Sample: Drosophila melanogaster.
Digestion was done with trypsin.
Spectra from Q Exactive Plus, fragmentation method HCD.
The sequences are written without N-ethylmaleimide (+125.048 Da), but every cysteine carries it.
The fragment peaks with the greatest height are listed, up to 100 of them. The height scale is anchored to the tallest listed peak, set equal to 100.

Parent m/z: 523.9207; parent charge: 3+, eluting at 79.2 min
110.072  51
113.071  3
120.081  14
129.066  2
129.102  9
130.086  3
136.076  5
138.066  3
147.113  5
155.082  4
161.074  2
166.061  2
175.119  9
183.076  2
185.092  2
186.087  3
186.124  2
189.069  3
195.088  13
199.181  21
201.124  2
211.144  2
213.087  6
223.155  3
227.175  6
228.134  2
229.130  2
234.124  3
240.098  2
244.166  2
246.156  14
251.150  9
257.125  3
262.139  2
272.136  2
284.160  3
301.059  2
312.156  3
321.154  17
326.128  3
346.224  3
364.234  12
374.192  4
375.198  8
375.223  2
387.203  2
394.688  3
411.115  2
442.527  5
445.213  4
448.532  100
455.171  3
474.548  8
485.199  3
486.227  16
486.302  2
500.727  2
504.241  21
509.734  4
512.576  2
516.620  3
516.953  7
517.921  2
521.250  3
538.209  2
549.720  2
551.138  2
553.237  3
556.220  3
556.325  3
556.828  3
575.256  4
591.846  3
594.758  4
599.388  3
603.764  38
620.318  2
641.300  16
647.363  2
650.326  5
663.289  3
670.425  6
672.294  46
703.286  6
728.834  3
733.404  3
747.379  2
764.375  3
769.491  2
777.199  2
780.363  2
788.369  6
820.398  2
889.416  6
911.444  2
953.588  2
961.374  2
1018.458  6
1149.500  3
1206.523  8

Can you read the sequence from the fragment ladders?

A precursor at m/z 523.9207 with charge 3+ means a neutral mass of 1568.740 Da.

We read the y series from the C-terminus, starting from water plus a proton (19.018):
y1 175.119: +156.101 = R
y2 246.156: +71.037 = A
y3 375.198: +129.042 = E
y4 504.241: +129.043 = E
y5 641.300: +137.059 = H
y6 788.369: +147.069 = F
y7 889.416: +101.047 = T
y8 1018.458: +129.042 = E
y9 1149.500: +131.042 = M
y10 1206.523: +57.023 = G
Final y -> MH+: 363.22 = unidentified residues

b ladder as read from the N-terminus, with a proton (1.007) as the base:
b2 227.175: +226.168 = a mass that would fit L/I + L/I
b3 364.234: +137.059 = H

These steps get as far as (226.168 Da)HGMETFHEEAR, leaving the gaps open.

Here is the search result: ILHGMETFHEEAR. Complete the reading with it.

Gap 226.168 -> IL (226.168)
Whole peptide: calculated 1568.741 Da, measured 1568.740.

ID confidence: 99%
Fragment annotation: y11³⁺ 448.532, Imm-H 110.072, y11²⁺ 672.294, y10²⁺ 603.764, y4 504.241, a2 199.181, y5²⁺ 321.154, y5 641.300, y4-H2O 486.227, Imm-F 120.081, y2 246.156, int. HG 195.088, b3 364.234, int. LH 251.150, y1 175.119, y10 1206.523, y3 375.198, y6 788.369, y7 889.416, b2 227.175, y8 1018.458, y7²⁺ 445.213, y10-H2O²⁺ 594.758, y8²⁺ 509.734, y9²⁺ 575.256, y6²⁺ 394.688, y12²⁺ 728.834, int. HGM 326.128, y9 1149.500, int. HGME 455.171, y11-H2O²⁺ 663.289, b7-H2O 764.375, b3-H2O 346.224, int. LH-CO 223.155, int. GM 189.069, y2-NH3 229.130, p-H2O³⁺ 517.921, int. GM-CO 161.074, y8-H2O²⁺ 500.727, b8-H2O 911.444
Probably mixed in: QAGQADINVAIKNPK, charge 3, m/z 522.96; its peaks: y1 147.113, y2 244.166, b3 257.125, y4 486.302, y5 599.388, y6 670.425, y7 769.491